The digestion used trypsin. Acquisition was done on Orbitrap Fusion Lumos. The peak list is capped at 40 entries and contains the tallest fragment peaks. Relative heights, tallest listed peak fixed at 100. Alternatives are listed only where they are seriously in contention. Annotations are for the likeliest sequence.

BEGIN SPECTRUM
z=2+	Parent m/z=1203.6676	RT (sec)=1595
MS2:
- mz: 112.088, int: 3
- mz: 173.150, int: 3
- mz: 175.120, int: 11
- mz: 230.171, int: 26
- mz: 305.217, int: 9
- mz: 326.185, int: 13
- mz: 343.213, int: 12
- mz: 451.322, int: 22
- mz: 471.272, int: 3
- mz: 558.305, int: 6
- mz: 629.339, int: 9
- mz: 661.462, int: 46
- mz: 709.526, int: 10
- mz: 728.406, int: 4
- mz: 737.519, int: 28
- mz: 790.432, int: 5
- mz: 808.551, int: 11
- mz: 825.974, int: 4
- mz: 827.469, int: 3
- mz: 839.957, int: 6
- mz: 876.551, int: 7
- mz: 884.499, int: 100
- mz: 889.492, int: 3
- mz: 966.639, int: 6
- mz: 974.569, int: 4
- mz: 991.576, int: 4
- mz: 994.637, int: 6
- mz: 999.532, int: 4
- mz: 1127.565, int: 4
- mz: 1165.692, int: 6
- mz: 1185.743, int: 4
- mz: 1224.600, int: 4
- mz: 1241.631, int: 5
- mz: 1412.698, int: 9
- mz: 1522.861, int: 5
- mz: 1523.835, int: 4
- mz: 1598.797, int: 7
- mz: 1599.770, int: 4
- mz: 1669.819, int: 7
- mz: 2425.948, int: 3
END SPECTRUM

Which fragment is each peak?
112.088 is R-NH3 immonium; 175.120 is y1; 305.217 is tag ion; 326.185 is y3-NH3; 343.213 is y3; 471.272 is y4; 558.305 is y5; 629.339 is y6; 709.526 is a1; 728.406 is y7; 737.519 is b1; 790.432 is b9²⁺; 808.551 is b2; 827.469 is y8; 839.957 is b10²⁺; 884.499 is y9; 889.492 is b11²⁺; 966.639 is a3; 994.637 is b3; 999.532 is y10; 1127.565 is y11; 1165.692 is b5; 1224.600 is y12-NH3; 1241.631 is y12; 1412.698 is y14; 1522.861 is b8; 1598.797 is y15; 1669.819 is y16

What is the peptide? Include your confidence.
  [+304.2071]-K[+304.2071]AWGNNQDGVVASQPAR (secure, 99%)

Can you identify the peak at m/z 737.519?
The annotation at m/z 737.519 is b1, which stands for the first residue (K), charge 1+.

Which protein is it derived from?
Synaptosomal-associated protein 25 (Snap25, P60879), residues 103 to 119.

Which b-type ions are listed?
b1, b2, b3, b5, b8, b9, b10 and b11.

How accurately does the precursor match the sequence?
Calc. m/z 1203.6603, error +6.0 ppm.